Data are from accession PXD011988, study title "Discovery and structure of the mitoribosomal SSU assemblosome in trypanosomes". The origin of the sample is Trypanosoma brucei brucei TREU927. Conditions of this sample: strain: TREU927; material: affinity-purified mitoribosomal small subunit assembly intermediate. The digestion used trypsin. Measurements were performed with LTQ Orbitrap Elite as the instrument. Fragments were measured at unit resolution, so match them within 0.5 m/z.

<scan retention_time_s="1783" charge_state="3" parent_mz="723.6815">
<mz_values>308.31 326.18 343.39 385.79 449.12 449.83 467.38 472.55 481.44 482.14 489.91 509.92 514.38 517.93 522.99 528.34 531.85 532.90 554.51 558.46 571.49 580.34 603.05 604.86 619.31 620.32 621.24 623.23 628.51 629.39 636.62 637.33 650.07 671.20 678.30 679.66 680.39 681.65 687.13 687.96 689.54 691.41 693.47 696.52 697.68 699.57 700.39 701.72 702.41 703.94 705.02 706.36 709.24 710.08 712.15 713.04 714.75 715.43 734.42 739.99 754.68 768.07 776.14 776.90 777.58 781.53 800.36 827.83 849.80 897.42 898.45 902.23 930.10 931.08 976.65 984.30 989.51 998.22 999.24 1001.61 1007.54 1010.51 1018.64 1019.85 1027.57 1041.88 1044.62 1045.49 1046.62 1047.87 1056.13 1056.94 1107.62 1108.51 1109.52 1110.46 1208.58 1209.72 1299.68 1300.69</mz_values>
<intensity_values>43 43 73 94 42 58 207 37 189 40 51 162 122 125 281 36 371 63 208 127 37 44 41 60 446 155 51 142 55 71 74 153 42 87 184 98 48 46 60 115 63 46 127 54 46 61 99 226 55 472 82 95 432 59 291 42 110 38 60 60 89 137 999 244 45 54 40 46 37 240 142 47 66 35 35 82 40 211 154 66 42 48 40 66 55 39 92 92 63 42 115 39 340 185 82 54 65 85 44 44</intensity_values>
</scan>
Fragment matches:
m/z 619.31: y4
m/z 897.42: y6 +YD
m/z 1010.51: y7 +I
m/z 1107.62: y8 +P
m/z 554.51: y8^2+
m/z 1208.58: y9 +T
m/z 604.86: y9^2+
m/z 481.44: b7^2+
m/z 531.85: b8^2+ +T
m/z 580.34: b9^2+ +P
m/z 637.33: b10^2+ +I
m/z 776.14: b12^2+ +YD
m/z 517.93: b12^3+
m/z 1044.62: b8-H2O
m/z 522.99: b8-H2O^2+
m/z 998.22: b15^2+ or y15-H2O^2+
m/z 620.32: y4 isotope
m/z 898.45: y6 isotope
m/z 1108.51: y8 isotope
Candidates, best first:
1. RREENLYTPIYDFC[+57.0215]HR (99%)
Calculated monoisotopic mass: 2168.0222 Da
Bond coverage: 5 of 15
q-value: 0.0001
Protein's organism: Trypanosoma brucei